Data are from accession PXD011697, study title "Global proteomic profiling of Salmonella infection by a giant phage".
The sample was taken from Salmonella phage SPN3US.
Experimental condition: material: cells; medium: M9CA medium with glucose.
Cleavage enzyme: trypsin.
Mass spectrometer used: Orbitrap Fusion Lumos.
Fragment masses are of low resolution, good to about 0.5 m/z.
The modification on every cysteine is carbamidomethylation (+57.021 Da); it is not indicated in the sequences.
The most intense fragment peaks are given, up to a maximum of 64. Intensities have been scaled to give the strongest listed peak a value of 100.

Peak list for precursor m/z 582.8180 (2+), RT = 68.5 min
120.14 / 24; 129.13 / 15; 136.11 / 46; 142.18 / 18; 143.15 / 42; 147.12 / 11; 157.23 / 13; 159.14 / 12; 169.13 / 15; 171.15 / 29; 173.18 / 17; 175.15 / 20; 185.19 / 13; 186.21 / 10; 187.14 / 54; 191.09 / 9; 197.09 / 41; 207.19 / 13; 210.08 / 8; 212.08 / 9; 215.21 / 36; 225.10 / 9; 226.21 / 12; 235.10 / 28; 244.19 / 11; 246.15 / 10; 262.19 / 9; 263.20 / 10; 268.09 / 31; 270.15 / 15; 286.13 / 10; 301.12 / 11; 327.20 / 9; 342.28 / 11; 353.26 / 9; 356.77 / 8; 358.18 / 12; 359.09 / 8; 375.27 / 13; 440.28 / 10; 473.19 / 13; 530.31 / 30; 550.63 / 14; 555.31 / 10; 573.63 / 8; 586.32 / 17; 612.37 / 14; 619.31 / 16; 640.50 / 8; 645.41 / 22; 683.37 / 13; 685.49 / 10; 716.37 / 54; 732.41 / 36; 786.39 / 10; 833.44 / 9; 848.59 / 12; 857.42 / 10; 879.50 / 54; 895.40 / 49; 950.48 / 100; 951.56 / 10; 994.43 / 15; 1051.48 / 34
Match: ITAYADELLR [0.99]
Mods: none | Monoisotopic mass: 1163.6186 Da | Precursor error: +2.4 ppm | Matched intensity: 45% | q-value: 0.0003 | Observed mass: 1163.621 Da
Peak assignments: 950.48 -> y_8; 716.37 -> y_6; 879.50 -> y_7; 187.14 -> a_2; 136.11 -> Imm-Y; 197.09 -> b_2-18; 215.21 -> b_2; 1051.48 -> y_9; 268.09 -> b_3-18; 530.31 -> y_4; 645.41 -> y_5; 175.15 -> y_1; 270.15 -> y_2-18; 286.13 -> b_3; 951.56 -> y_8 isotope; 440.28 -> y_7^2+